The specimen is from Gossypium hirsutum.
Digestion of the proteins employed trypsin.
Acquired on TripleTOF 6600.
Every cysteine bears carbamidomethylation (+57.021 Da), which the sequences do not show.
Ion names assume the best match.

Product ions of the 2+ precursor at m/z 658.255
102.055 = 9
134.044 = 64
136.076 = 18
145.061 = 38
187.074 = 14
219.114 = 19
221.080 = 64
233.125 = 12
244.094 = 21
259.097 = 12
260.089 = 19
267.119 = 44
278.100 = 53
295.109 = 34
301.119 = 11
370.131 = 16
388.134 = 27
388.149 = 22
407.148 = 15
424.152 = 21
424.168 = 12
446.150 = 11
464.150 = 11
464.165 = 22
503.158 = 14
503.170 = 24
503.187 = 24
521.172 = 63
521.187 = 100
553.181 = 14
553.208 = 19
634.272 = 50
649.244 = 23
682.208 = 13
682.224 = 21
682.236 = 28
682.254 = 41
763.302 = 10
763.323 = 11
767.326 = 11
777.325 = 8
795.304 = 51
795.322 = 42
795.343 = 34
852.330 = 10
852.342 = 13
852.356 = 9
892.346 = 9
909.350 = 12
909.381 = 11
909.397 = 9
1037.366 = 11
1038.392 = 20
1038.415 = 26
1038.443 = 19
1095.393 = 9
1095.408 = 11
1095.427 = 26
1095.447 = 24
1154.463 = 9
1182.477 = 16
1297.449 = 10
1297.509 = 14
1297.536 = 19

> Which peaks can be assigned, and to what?
y1 +D: 134.044
y2 +S: 221.080
y3 +G: 278.100
y4 +E: 407.148
y5 +G: 464.165
y6 +G: 521.187
y7 +L: 634.272
y8 +E: 763.302
y9 +E: 892.346
b2 +YM: 295.109
b3 +E: 424.152
b5 +EE: 682.236
b6 +L: 795.322
b7 +G: 852.342
b8 +G: 909.381
b9 +E: 1038.415
b10 +G: 1095.427
b11 +S: 1182.477
y3-H2O: 260.089
y5-H2O: 446.150
y6-H2O: 503.170
b6-H2O: 777.325
a2: 267.119
a6: 767.326
a11: 1154.463
precursor-H2O++: 649.244
internal GS: 145.061
internal GGE: 244.094
internal EEE: 388.134
Imm-E: 102.055
Imm-Y: 136.076

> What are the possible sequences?
YMEEELGGEGSD 0.99

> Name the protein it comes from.
2S albumin storage protein (Mat5-A, Q39795), residues 52 to 63.

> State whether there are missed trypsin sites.
Zero missed sites.